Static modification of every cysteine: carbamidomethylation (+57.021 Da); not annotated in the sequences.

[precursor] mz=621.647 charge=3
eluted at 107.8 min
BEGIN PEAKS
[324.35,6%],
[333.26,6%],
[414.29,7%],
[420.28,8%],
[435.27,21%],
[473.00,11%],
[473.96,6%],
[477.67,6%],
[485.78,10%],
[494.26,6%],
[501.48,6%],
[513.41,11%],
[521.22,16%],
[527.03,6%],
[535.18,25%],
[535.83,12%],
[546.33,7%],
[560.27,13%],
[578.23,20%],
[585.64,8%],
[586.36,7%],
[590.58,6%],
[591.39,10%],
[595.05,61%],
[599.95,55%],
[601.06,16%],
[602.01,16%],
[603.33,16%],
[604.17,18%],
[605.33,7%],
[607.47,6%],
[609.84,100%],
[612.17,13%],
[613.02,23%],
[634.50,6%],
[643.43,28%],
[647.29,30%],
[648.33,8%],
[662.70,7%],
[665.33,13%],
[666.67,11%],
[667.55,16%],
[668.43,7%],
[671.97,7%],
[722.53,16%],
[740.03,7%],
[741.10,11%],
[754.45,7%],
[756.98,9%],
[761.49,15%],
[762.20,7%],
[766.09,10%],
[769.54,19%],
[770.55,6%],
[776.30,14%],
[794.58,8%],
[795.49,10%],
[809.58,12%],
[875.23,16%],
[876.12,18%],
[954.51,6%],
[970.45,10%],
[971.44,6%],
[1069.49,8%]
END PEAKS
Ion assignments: 420.28 (y4); 521.22 (y5); 578.23 (y6); 665.33 (y7); 612.17 (y12++); 875.23 (y16++); 754.45 (b6); 970.45 (b8); 485.78 (b8++); 1069.49 (b9); 535.18 (b9++); 599.95 (b10++); 643.43 (b11++); 671.97 (b12++); 722.53 (b13++); 766.09 (b14++); 560.27 (y6-H2O); 647.29 (y7-H2O); 756.98 (b14-H2O++); 971.44 (b8 13C)
Putative IDs:
* NLYHLLTDVESGTSTGR 99%
Elemental formula: C79H127N23O29 | Calculated mass: 1861.9170 Da | Intensity explained: 35% | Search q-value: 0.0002 | Precursor neutral mass: 1861.919 Da

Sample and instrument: Species sampled: Magallana gigas. Conditions of this sample: material: gill mitochondria; extract: phosphoprotein-enriched mitochondrial proteins. The sample was digested using trypsin. Fragmentation = CID. Low-resolution MS/MS; allow 0.5 m/z on fragment masses.